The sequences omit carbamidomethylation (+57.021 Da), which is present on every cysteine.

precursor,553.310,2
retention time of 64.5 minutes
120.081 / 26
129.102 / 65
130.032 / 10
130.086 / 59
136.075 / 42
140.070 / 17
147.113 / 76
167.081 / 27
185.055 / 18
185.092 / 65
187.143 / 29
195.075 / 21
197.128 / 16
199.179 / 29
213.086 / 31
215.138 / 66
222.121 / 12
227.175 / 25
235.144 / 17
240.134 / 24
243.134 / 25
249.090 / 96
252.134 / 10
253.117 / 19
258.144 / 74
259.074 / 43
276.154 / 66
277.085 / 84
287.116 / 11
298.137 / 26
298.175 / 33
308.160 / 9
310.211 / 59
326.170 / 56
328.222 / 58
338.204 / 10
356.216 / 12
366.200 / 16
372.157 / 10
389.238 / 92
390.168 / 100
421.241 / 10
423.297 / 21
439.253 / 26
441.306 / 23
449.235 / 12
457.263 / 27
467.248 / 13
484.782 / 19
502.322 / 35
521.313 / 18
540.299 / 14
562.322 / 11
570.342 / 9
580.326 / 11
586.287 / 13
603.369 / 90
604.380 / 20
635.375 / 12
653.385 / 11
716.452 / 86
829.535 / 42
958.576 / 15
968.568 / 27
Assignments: y1 +K (147.113), y2 +E (276.154), y3 +L (389.238), y4 +I (502.322), y5 +T (603.369), y6 +I (716.452), y7 +L (829.535), y8 +E (958.576), b2 +M(ox)E (277.085), b3 +L (390.168), y1-H2O (129.102), y1-NH3 (130.086), y2-H2O (258.144), b2-CH4SO (213.086), b2-H2O (259.074), b3-CH4SO (326.170), b3-H2O (372.157), b4-CH4SO (439.253), b5-CH4SO (540.299), b5-H2O (586.287), b6-CH4SO (653.385), a2 (249.090), parent-CH4SO^2 (521.313), IT-CO internal (187.143), IT-H2O internal (197.128), LI-CO internal (199.179), IT internal (215.138), LI internal (227.175), EL internal (243.134), LIT-H2O internal (310.211), LIT internal (328.222), ELI-H2O internal (338.204), ELI internal (356.216), LITI internal (441.306), ELIT internal (457.263)
Best candidate: M(ox)ELITILEK
P(correct): 99%
Mods: oxidation on M1
Theoretical neutral mass: 1104.6100 Da
Explained intensity: 73%
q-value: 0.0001
Protein: Importin subunit beta-1 (Kpnb1, P70168)
Species: Mus musculus
Precursor neutral mass: 1104.605 Da

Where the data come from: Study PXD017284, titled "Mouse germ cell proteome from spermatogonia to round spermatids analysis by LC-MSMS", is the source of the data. The material is from Mus musculus. Experimental condition: material: male germ cells; fraction: fraction 3. For digestion, trypsin was used. For these measurements the instrument was Q Exactive HF and fragmentation was done by HCD.